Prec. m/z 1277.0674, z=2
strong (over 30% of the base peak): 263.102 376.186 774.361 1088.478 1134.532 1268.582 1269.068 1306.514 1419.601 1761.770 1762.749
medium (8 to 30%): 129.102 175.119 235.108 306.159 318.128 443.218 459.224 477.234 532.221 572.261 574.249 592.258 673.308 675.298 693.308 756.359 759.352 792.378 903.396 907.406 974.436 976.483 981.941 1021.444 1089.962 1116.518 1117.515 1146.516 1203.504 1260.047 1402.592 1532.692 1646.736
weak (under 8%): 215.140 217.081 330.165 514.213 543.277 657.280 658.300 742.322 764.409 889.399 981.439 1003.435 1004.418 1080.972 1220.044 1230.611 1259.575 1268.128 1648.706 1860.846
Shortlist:
- DFLTDTVDNIICDNAETTEHMR, probability 0.99
Modified residues: none | Chemical formula: C105H165N29O41S2 | Calculated monoisotopic mass: 2552.1159 Da | Backbone bonds with an ion: 20 of 21 | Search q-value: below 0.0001 | Observed mass: 2552.120 Da | Residues the ladder does not order: D1-F2
Fragment assignments: y(1) (175.119), int. LT (215.140), int. TD (217.081), a(2) (235.108), b(2) (263.102), y(2) (306.159), int. TDT (318.128), int. LTD (330.165), b(3) (376.186), y(3) (443.218), b(4)-H2O (459.224), b(4) (477.234), y(4) (572.261), b(5)-H2O (574.249), b(5) (592.258), y(5) (673.308), b(6)-H2O (675.298), b(6) (693.308), y(6) (774.361), b(7) (792.378), b(8)-H2O (889.399), y(7) (903.396), b(8) (907.406), y(8) (974.436), y(17)++ (981.439), y(17)++ isotope (981.941), b(9)-H2O (1003.435), b(9)-NH3 (1004.418), b(9) (1021.444), y(9) (1088.478), b(10)-H2O (1116.518), b(10)-NH3 (1117.515), b(10) (1134.532), y(10) (1203.504), y(11) (1306.514), y(12) (1419.601), y(13) (1532.692), y(14) (1646.736), b(16)-NH3 (1762.749)

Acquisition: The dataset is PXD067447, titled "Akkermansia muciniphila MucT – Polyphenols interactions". The origin of the sample is Akkermansia muciniphila ATCC BAA-835. Recorded for this sample: strain: MucT (ATCC BAA-835); material: cells; medium: basal medium; treatment: vehicle control; time: 21 h. Digestion was done with trypsin. The mass spectrometer used was Orbitrap Exploris 480, with HCD as the fragmentation method.